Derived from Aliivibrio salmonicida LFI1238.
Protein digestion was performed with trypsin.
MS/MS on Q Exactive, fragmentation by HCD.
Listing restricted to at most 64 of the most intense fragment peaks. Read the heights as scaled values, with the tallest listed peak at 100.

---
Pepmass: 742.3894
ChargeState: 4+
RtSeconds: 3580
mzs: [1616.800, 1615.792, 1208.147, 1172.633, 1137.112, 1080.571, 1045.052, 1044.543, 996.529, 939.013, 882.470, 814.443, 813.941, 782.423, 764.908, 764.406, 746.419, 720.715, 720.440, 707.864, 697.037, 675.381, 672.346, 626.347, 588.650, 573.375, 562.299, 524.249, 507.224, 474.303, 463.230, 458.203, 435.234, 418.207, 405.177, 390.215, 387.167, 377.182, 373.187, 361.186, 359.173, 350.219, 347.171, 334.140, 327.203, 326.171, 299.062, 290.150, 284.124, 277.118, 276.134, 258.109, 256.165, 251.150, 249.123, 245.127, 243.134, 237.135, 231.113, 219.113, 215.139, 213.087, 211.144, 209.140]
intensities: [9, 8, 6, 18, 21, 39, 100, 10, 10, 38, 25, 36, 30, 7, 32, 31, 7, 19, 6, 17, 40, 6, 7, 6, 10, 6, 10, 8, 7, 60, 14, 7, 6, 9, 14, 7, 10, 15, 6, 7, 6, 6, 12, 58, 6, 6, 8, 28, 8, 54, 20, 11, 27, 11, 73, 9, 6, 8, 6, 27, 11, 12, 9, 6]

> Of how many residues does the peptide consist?
26 amino acid residues.

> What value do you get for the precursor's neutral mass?
Take the m/z, subtract 1.00728, multiply what remains by 4, and you get 2965.528 Da.

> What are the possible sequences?
FEGAFAALAPDLHVIAPWREWDLVSR, secure, 99%

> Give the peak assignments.
y4 = 474.303; y10++ = 672.346; y11++ = 707.864; y12++ = 764.406; y13++ = 813.941; y14++ = 882.470; y14+++ = 588.650; y15++ = 939.013; y15+++ = 626.347; y16++ = 996.529; y17++ = 1045.052; y17+++ = 697.037; y18++ = 1080.571; y18+++ = 720.715; y19++ = 1137.112; y20++ = 1172.633; y21++ = 1208.147; b2 = 277.118; b3 = 334.140; b4 = 405.177; y2-NH3 = 245.127; b4-H2O = 387.167; a2 = 249.123; a4 = 377.182; internal HV-CO = 209.140; internal PD = 213.087; internal AF = 219.113; internal HV = 237.135; internal LH = 251.150; internal AAL = 256.165; internal EGA = 258.109; internal GAF = 276.134; internal APD = 284.124; internal AFA = 290.150; internal PDL = 326.171; internal AALA = 327.203; internal GAFA = 347.171; internal LHV = 350.219; internal AFAA = 361.186; internal PDLH = 463.230; internal PDLHV = 562.299; internal PDLHVI = 675.381; y12++ M+1 = 764.908; y13++ M+1 = 814.443